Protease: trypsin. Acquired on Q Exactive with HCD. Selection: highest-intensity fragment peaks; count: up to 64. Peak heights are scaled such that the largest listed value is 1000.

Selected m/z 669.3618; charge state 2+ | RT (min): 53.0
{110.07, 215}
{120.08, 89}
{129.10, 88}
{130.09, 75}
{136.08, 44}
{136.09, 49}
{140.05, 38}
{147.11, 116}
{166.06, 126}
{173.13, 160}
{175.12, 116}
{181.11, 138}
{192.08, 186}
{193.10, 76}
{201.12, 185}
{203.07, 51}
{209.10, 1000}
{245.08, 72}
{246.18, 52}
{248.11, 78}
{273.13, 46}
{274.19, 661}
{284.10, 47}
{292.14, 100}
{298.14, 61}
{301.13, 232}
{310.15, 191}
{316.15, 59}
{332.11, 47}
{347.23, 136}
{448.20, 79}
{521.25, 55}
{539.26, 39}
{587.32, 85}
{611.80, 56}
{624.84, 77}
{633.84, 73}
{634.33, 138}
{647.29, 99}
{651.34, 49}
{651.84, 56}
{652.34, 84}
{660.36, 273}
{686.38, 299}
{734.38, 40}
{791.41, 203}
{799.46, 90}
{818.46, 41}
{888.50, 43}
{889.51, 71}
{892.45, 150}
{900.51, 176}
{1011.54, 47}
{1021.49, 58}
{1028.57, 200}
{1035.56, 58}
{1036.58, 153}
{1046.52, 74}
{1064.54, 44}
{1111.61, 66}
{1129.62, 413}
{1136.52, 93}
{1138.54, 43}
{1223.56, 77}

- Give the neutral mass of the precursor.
  Neutral mass = 2 × (m/z − 1.00728) = 1336.709 Da.

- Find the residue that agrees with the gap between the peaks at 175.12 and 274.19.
  Spacing 99.07 -> valine (V), residue mass 99.07.

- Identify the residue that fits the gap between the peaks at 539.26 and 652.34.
  The gap is 113.08, which matches leucine or isoleucine (L/I), residue mass 113.08.

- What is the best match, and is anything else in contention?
  AHTQTLPLSDVR
ID confidence: very strong, 99%

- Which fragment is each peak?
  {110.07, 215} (imm H)
{120.08, 89} (unknown)
{129.10, 88} (unknown)
{130.09, 75} (unknown)
{136.08, 44} (unknown)
{136.09, 49} (unknown)
{140.05, 38} (unknown)
{147.11, 116} (unknown)
{166.06, 126} (unknown)
{173.13, 160} (LS-CO internal)
{175.12, 116} (y1)
{181.11, 138} (a2)
{192.08, 186} (unknown)
{193.10, 76} (unknown)
{201.12, 185} (LS internal)
{203.07, 51} (SD internal)
{209.10, 1000} (b2)
{245.08, 72} (unknown)
{246.18, 52} (unknown)
{248.11, 78} (unknown)
{273.13, 46} (unknown)
{274.19, 661} (y2)
{284.10, 47} (unknown)
{292.14, 100} (b3-H2O)
{298.14, 61} (LSD-H2O internal)
{301.13, 232} (unknown)
{310.15, 191} (b3)
{316.15, 59} (LSD internal)
{332.11, 47} (unknown)
{347.23, 136} (unknown)
{448.20, 79} (unknown)
{521.25, 55} (b5-H2O)
{539.26, 39} (b5)
{587.32, 85} (unknown)
{611.80, 56} (unknown)
{624.84, 77} (y11-H2O²⁺)
{633.84, 73} (y11²⁺)
{634.33, 138} (b6-H2O)
{647.29, 99} (unknown)
{651.34, 49} (unknown)
{651.84, 56} (unknown)
{652.34, 84} (b6)
{660.36, 273} (prec-H2O²⁺)
{686.38, 299} (y6)
{734.38, 40} (unknown)
{791.41, 203} (unknown)
{799.46, 90} (y7)
{818.46, 41} (unknown)
{888.50, 43} (unknown)
{889.51, 71} (unknown)
{892.45, 150} (unknown)
{900.51, 176} (y8)
{1011.54, 47} (y9-NH3)
{1021.49, 58} (unknown)
{1028.57, 200} (y9)
{1035.56, 58} (unknown)
{1036.58, 153} (unknown)
{1046.52, 74} (b10-H2O)
{1064.54, 44} (b10)
{1111.61, 66} (y10-H2O)
{1129.62, 413} (y10)
{1136.52, 93} (unknown)
{1138.54, 43} (unknown)
{1223.56, 77} (unknown)